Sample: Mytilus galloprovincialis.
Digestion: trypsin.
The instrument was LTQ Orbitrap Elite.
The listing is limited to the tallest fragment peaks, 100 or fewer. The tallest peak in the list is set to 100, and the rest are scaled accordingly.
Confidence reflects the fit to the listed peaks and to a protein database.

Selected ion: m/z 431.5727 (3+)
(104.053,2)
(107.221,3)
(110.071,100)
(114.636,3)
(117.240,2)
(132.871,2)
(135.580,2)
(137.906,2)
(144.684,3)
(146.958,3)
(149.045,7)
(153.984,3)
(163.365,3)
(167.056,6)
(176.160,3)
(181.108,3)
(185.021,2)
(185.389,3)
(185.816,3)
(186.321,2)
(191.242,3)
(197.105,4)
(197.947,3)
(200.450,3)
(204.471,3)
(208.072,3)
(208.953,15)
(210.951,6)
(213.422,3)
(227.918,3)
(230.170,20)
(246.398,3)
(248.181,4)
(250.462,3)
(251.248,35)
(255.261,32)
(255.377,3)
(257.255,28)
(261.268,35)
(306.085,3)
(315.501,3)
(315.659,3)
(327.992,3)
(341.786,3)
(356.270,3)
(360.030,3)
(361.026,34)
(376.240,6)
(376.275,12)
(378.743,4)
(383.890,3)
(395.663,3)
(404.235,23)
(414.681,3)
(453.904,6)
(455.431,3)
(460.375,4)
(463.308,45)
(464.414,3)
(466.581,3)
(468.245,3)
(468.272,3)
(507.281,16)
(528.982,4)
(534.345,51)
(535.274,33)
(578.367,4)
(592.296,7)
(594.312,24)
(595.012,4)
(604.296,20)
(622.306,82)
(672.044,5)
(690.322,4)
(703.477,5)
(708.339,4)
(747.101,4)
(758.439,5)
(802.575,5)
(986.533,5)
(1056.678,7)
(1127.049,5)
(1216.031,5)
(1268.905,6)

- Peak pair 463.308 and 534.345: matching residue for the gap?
  The step is 71.037; alanine (A) has residue mass 71.037 and matches it.

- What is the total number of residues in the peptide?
  8 residues long.

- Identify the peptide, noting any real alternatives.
  [TMT6plex]-SSMSHASK[TMT6plex] (99%)

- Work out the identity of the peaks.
  104.053 -> immonium M | 110.071 -> immonium H | 230.170 -> intact tag | 376.240 -> a2 | 376.275 -> y1 | 404.235 -> b2 | 463.308 -> y2 | 507.281 -> a3 | 534.345 -> y3 | 535.274 -> b3 | 594.312 -> a4 | 604.296 -> b4-H2O | 622.306 -> b4 | 758.439 -> y5

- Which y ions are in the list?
  y1, y2, y3 and y5.

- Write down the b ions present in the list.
  b2, b3 and b4.